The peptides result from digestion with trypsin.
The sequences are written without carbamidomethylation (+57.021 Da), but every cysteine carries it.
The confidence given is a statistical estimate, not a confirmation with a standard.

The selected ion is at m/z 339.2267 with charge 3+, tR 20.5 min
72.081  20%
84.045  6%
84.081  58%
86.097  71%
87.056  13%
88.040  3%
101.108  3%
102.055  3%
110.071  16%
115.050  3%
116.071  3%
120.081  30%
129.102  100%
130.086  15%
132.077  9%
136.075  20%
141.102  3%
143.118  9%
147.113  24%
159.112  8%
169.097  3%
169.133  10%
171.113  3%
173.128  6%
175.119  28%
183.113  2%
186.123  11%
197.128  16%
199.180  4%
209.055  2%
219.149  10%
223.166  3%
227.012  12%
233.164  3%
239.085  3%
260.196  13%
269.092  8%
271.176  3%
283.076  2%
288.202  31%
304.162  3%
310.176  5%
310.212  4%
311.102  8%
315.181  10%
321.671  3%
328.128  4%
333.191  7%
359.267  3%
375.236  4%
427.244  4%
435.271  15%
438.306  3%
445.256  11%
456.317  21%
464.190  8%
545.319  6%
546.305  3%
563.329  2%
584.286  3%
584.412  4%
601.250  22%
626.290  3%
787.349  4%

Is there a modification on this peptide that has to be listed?
No.

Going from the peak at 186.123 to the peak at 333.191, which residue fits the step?
It works out to 147.068, which fits phenylalanine (F) (residue mass 147.068).

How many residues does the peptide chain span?
Residues: 9.

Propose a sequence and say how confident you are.
GKFVKPVLK
Posterior probability: 0.99

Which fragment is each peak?
V immonium = 72.081 | K-NH3 immonium = 84.081 | L/I immonium = 86.097 | K immonium = 101.108 | F immonium = 120.081 | y1-H2O = 129.102 | y1-NH3 = 130.086 | y1 = 147.113 | b2-NH3 = 169.097 | b2 = 186.123 | y2 = 260.196 | PVL internal = 310.212 | b3-H2O = 315.181 | b3 = 333.191 | y3 = 359.267 | KFV internal = 375.236 | y4-H2O = 438.306 | y4 = 456.317 | y5 = 584.412

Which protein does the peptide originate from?
Putative troponin I (A0A3Q0KCV6), residues 172 to 180 (not unique: other genes encoding it, 1).